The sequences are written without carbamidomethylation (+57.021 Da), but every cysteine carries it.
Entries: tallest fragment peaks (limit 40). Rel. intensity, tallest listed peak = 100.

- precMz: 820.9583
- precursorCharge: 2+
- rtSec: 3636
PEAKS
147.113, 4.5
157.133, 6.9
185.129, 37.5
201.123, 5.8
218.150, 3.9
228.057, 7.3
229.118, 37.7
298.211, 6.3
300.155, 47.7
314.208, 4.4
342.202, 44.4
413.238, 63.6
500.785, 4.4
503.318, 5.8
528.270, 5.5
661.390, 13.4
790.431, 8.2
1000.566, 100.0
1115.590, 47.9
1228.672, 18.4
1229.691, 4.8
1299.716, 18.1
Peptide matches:
#1 IDIALDPLEGTTLAAK (99%)
PTMs: none
Precursor mass error: -0.7 ppm
Share of listed intensity explained: 96%
Protein's organism: Caulobacter vibrioides
Neutral mass: 1639.902 Da
Order taken from the database: I1-D2, P7-L8, G10-T11, T12-A14
Marked peaks: {"y1": 147.113, "int(IA-28)": 157.133, "int(IA)": 185.129, "a2": 201.123, "y2": 218.150, "b2": 229.118, "int(IAL)": 298.211, "int(DIA)": 300.155, "a3": 314.208, "b3": 342.202, "b4": 413.238, "y10^2": 500.785, "y5": 503.318, "y7": 661.390, "y8": 790.431, "y10": 1000.566, "y11": 1115.590, "y12": 1228.672, "y13": 1299.716}

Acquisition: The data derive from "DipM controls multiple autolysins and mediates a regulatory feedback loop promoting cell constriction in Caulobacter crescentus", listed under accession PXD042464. Sample origin: Caulobacter vibrioides. Experimental condition: strain: NA1000 derivative; material: cells; extract: anti-FLAG co-immunoprecipitation after formaldehyde crosslinking. Proteins were proteolysed with trypsin. Precursors were fragmented using HCD; instrument: Q Exactive Plus.